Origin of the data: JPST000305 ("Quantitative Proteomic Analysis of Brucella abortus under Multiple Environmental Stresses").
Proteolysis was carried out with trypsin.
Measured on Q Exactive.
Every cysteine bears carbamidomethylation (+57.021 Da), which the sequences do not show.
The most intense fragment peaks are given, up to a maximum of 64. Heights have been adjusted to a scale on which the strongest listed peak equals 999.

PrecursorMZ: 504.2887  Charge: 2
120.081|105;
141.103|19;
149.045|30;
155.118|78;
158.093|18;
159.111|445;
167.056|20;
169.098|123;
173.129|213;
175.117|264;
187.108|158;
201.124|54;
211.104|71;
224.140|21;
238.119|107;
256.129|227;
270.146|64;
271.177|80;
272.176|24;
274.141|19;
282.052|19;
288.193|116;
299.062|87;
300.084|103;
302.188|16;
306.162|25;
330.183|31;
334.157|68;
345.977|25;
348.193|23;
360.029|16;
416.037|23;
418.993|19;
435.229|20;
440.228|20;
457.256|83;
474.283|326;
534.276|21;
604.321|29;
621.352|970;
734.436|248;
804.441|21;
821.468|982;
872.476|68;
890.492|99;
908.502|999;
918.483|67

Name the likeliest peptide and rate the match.
VSSIFWLR
Chance of being right: 99%
Not ruled out: n/a

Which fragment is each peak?
120.08 -> imm(F), 158.09 -> y1-NH3, 159.11 -> a2, 169.10 -> b2-H2O, 173.13 -> int. SI-CO, 175.12 -> y1, 187.11 -> b2, 201.12 -> int. SI, 256.13 -> b3-H2O, 271.18 -> y2-NH3, 274.14 -> b3, 306.16 -> int. FW-CO, 330.18 -> int. SIF-H2O, 334.16 -> int. FW, 348.19 -> int. SIF, 457.26 -> y3-NH3, 474.28 -> y3, 534.28 -> int. SIFW, 604.32 -> y4-NH3, 621.35 -> y4, 734.44 -> y5, 804.44 -> y6-NH3, 821.47 -> y6, 890.49 -> y7-H2O, 908.50 -> y7

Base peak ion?
m/z 908.502 represents y7, namely the last 7 residues (SSIFWLR), charge 1+.

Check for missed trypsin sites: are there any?
None were missed.

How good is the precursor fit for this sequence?
The calculated m/z comes out at 504.2873, for an error of +2.8 ppm.